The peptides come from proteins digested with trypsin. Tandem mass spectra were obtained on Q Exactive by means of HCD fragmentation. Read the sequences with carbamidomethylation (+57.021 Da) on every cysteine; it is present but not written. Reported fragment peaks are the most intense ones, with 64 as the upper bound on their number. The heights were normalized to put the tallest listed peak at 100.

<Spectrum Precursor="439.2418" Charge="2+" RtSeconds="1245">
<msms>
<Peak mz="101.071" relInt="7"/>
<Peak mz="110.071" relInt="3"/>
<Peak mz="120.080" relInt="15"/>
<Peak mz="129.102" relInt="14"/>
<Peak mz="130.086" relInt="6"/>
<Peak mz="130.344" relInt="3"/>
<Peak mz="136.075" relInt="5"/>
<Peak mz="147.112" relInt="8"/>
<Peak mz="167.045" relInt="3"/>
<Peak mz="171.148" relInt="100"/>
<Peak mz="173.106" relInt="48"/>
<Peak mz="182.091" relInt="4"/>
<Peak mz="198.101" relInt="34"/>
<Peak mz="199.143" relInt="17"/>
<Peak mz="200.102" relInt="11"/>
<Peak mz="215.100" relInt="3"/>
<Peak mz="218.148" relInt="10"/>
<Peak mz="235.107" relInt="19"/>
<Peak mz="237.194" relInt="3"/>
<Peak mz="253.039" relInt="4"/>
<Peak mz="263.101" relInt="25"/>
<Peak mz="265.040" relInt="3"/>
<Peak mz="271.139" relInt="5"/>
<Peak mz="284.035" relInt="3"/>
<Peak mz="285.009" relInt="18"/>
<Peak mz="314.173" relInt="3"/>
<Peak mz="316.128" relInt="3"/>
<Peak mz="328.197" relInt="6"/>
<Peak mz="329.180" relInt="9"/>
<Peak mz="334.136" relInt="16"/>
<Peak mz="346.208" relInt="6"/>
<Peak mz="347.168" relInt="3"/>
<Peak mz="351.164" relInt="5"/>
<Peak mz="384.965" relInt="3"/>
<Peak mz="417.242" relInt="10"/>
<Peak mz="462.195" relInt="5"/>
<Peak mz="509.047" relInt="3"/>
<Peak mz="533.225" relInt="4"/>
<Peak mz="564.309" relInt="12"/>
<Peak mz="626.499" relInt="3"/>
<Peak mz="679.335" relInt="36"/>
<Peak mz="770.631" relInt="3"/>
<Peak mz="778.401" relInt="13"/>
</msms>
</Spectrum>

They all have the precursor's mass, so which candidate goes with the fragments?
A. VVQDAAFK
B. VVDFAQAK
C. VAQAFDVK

(B)
b and y ions that find a matching peak: 4 for A, 9 for B and 2 for C.

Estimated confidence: secure, 99%
Peak identities:
147.112 → y1
218.148 → y2
346.208 → y3
417.242 → y4
564.309 → y5
679.335 → y6
778.401 → y7
199.143 → b2
314.173 → b3
129.102 → y1-H2O
130.086 → y1-NH3
328.197 → y3-H2O
329.180 → y3-NH3
171.148 → a2
200.102 → int(AQ)
215.100 → int(VD)
235.107 → int(DF-CO)
263.101 → int(DF)
271.139 → int(AQA)
334.136 → int(DFA)
347.168 → int(FAQ)
462.195 → int(DFAQ)
101.071 → imm(Q)
120.080 → imm(F)